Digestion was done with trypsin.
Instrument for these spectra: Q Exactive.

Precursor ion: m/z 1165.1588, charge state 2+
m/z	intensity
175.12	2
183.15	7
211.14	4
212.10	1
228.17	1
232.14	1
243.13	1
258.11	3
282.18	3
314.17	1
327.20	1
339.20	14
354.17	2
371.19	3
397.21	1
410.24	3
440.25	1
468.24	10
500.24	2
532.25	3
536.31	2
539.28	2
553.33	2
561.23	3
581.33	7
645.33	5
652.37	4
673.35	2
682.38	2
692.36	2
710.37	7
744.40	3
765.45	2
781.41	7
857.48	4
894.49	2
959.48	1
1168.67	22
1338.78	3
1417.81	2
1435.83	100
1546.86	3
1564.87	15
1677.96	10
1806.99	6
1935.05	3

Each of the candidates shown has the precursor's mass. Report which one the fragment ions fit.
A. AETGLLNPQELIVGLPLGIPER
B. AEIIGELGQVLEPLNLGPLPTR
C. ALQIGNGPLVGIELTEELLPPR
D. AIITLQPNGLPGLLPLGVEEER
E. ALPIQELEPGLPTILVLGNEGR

Candidate E: ALPIQELEPGLPTILVLGNEGR.

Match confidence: 0.99
Annotation: 175.12 -> y1, 183.15 -> internal LP-CO, 211.14 -> internal LP, 232.14 -> y2, 243.13 -> internal EL, 258.11 -> internal QE, 282.18 -> b3, 339.20 -> internal PIQ, 371.19 -> internal IQE, 397.21 -> internal LEPG, 468.24 -> internal PIQE, 500.24 -> internal QELE, 532.25 -> y5, 581.33 -> internal PIQEL, 645.33 -> y6, 652.37 -> b6, 710.37 -> internal PIQELE, 744.40 -> y7, 765.45 -> b7, 857.48 -> y8, 894.49 -> b8, 1168.67 -> y11, 1338.78 -> y13, 1417.81 -> y14-H2O, 1435.83 -> y14, 1546.86 -> y15-H2O, 1564.87 -> y15, 1677.96 -> y16, 1806.99 -> y17, 1935.05 -> y18